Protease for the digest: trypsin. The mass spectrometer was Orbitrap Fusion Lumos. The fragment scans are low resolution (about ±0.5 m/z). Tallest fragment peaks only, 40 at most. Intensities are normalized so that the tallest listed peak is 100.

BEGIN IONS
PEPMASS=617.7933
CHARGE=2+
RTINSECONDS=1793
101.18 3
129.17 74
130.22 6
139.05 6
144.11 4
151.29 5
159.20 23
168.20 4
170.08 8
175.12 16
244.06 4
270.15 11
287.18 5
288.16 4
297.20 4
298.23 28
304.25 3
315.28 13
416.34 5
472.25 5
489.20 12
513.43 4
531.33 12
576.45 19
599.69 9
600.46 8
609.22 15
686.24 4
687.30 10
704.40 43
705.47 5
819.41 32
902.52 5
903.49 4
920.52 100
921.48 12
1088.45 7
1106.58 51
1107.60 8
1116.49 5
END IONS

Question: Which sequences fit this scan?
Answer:
* KWTDQSGQER: 99%

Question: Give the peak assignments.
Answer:
mz,ion
920.52,y8+
1106.58,y9+
704.40,y6+
819.41,y7+
298.23,b2-NH3+
159.20,immonium W
576.45,y5+
175.12,y1+
315.28,b2+
921.48,y8+ isotope
489.20,y4+
531.33,b4+
687.30,y6-NH3+
1107.60,y9+ isotope
1088.45,y9-H2O+
902.52,y8-H2O+
416.34,b3+
705.47,y6+ isotope
472.25,y4-NH3+
513.43,b4-H2O+
686.24,y6-H2O+
297.20,b2-H2O+
101.18,a1+
304.25,y2+

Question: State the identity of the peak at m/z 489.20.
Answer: The peak at m/z 489.20 is assigned to y4+, which represents the last 4 residues (GQER), charge 1+.